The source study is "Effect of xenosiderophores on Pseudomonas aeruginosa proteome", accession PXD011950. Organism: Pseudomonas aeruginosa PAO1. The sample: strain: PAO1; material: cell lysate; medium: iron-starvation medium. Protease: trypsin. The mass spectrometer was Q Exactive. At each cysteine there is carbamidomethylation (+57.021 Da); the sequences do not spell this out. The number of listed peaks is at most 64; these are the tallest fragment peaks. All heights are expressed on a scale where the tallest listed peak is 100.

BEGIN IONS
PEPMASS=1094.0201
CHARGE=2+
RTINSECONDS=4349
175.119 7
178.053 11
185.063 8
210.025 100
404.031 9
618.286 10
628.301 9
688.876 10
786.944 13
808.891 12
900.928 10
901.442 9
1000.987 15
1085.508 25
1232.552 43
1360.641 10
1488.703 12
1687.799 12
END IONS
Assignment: ADEALGAAQKAQQTADEANER [fairly confident]
Modifications: none | Calculated monoisotopic mass: 2186.0200 Da | Precursor error: +2.6 ppm | Share of listed intensity explained: 44% | Protein match: Major outer membrane lipoprotein (oprI, P11221) | Species: Pseudomonas aeruginosa | Observed mass: 2186.026 Da | Order not shown by the fragments: A1-D2, E3-L5, G6-A7, A11-D16, E17-E20
Fragment ions:
1232.552 y11
1085.508 precursor-NH3(2+)
1000.987 y19(2+)
1488.703 y13
1687.799 y16
618.286 y5
1360.641 y12
628.301 b7
175.119 y1